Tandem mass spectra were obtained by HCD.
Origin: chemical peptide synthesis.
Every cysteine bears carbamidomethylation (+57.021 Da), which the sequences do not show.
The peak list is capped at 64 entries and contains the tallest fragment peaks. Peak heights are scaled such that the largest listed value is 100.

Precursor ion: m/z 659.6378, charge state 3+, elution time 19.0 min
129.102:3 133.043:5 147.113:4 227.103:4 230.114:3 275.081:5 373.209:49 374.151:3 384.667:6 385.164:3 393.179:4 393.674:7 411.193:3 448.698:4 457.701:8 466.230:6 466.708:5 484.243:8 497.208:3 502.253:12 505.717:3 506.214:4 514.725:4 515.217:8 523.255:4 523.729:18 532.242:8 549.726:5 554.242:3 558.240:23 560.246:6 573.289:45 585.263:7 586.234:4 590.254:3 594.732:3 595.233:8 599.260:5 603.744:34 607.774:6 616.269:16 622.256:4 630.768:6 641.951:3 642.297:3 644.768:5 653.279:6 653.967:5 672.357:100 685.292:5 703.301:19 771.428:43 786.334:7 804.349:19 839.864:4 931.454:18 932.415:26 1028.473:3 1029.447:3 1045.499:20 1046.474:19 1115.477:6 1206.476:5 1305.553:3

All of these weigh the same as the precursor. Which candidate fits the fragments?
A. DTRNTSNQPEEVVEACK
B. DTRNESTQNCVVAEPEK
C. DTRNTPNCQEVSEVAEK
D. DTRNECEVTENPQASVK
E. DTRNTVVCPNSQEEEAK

The answer is B, DTRNESTQNCVVAEPEK. Matched b and y ions per candidate: 2 for A, 20 for B, 2 for C, 3 for D and 2 for E.

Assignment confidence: confident, 99%
Peaks accounted for: 672.357 y(6), 373.209 y(3), 573.289 y(5), 771.428 y(7), 603.744 b(10)²⁺, 932.415 b(8), 1045.499 y(9), 804.349 b(7), 703.301 b(6), 931.454 y(8), 523.729 b(9)²⁺, 616.269 b(5), 502.253 y(4), 595.233 b(10)-NH3²⁺, 457.701 b(8)-H2O²⁺, 484.243 y(4)-H2O, 515.217 b(9)-NH3²⁺, 393.674 b(7)-H2O²⁺, 786.334 b(7)-H2O, 466.230 y(8)²⁺, 653.279 b(11)²⁺, 644.768 b(11)-NH3²⁺, 466.708 b(8)²⁺, 685.292 b(6)-H2O, 275.081 internal-NC, 133.043 immonium C(cam), 1206.476 b(10), 653.967 prec-NH3³⁺, 147.113 y(1), 523.255 y(9)²⁺, 227.103 internal-EP, 514.725 b(9)-H2O²⁺, 1305.553 b(11), 1028.473 y(9)-NH3, 230.114 internal-TQ, 374.151 internal-NCV, 129.102 y(1)-H2O